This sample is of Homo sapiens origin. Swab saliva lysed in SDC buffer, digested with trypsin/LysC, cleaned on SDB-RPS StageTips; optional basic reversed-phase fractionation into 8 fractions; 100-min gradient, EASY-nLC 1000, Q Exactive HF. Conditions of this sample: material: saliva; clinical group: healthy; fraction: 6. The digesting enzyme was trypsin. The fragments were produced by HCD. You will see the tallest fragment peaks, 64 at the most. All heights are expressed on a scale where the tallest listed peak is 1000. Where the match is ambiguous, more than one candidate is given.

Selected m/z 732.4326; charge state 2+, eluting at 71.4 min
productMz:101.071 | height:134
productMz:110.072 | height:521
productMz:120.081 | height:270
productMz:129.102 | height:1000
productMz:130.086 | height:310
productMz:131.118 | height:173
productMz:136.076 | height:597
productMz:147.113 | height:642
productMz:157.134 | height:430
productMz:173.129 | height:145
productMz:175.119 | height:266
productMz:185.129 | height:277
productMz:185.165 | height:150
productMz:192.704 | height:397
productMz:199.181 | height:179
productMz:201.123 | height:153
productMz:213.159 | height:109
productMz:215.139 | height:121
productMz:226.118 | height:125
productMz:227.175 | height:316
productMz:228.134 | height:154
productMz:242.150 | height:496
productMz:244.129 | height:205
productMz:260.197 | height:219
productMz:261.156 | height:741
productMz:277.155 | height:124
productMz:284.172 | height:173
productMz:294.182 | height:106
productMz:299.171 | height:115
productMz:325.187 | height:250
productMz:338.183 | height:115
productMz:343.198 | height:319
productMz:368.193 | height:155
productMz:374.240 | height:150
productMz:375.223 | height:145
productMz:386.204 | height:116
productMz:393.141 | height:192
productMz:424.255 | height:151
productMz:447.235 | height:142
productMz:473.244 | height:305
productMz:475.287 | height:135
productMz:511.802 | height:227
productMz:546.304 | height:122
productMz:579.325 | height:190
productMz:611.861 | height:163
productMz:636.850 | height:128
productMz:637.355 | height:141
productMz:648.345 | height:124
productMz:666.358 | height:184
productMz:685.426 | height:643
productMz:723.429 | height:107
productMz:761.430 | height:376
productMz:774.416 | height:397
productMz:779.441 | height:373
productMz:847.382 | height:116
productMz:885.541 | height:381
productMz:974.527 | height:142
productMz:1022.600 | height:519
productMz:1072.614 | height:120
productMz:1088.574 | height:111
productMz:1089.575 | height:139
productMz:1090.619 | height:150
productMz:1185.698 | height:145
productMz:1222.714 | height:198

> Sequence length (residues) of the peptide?
It contains 13 residues.

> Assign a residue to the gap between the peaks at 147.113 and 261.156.
Here the gap is 114.043, a match for asparagine (N) with its residue mass of 114.043.

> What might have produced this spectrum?
LQTVHSIPLTINK [0.99]

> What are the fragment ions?
147.11 = y1 | 261.16 = y2 | 374.24 = y3 | 475.29 = y4 | 685.43 = y6 | 885.54 = y8 | 1022.60 = y9 | 511.80 = y9++ | 1222.71 = y11 | 611.86 = y11++ | 242.15 = b2 | 343.20 = b3 | 579.33 = b5 | 666.36 = b6 | 779.44 = b7 | 1090.62 = b10 | 129.10 = y1-H2O | 130.09 = y1-NH3 | 244.13 = y2-NH3 | 325.19 = b3-H2O | 424.26 = b4-H2O | 648.35 = b6-H2O | 761.43 = b7-H2O | 1072.61 = b10-H2O | 1185.70 = b11-H2O | 723.43 = parent-H2O++ | 173.13 = int(TV-CO) | 201.12 = int(TV) | 215.14 = int(LT) | 228.13 = int(IN) | 338.18 = int(TVH) | 101.07 = Imm-Q | 110.07 = Imm-H

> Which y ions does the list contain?
y1, y2, y3, y4, y6, y8, y9 and y11.

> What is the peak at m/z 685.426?
m/z 685.426 is assigned as y6, that is, the last 6 residues (PLTINK), charge 1+.

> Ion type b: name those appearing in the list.
b2, b3, b5, b6, b7 and b10.